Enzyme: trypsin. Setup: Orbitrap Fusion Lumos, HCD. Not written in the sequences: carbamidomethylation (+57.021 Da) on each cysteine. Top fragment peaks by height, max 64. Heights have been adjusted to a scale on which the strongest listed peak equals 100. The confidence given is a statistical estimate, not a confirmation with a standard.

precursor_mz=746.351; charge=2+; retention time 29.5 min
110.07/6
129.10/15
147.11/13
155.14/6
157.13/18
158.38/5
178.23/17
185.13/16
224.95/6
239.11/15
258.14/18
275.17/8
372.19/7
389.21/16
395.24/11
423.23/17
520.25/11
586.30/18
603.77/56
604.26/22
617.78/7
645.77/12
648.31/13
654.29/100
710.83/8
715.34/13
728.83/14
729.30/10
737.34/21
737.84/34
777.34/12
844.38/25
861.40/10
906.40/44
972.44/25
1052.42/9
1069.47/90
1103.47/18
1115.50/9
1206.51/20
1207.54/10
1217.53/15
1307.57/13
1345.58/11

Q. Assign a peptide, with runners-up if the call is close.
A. AITHYEEQMNQK, 99%

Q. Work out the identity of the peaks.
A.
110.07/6 H immonium
129.10/15 y1-H2O
147.11/13 y1
155.14/6 n/a
157.13/18 a2
158.38/5 n/a
178.23/17 n/a
185.13/16 b2
224.95/6 n/a
239.11/15 internal-TH
258.14/18 y2-NH3
275.17/8 y2
372.19/7 y3-NH3
389.21/16 y3
395.24/11 a4
423.23/17 b4
520.25/11 y4
586.30/18 b5
603.77/56 y9(2+)
604.26/22 n/a
617.78/7 n/a
645.77/12 y10-NH3(2+)
648.31/13 y5
654.29/100 y10(2+)
710.83/8 y11(2+)
715.34/13 b6
728.83/14 n/a
729.30/10 n/a
737.34/21 prec-H2O(2+)
737.84/34 prec-NH3(2+)
777.34/12 y6
844.38/25 b7
861.40/10 n/a
906.40/44 y7
972.44/25 b8
1052.42/9 y8-NH3
1069.47/90 y8
1103.47/18 b9
1115.50/9 n/a
1206.51/20 y9
1207.54/10 n/a
1217.53/15 b10
1307.57/13 y10
1345.58/11 b11

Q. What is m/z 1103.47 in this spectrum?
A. For m/z 1103.47, the assignment is b9: the first 9 residues (AITHYEEQM), charge 1+.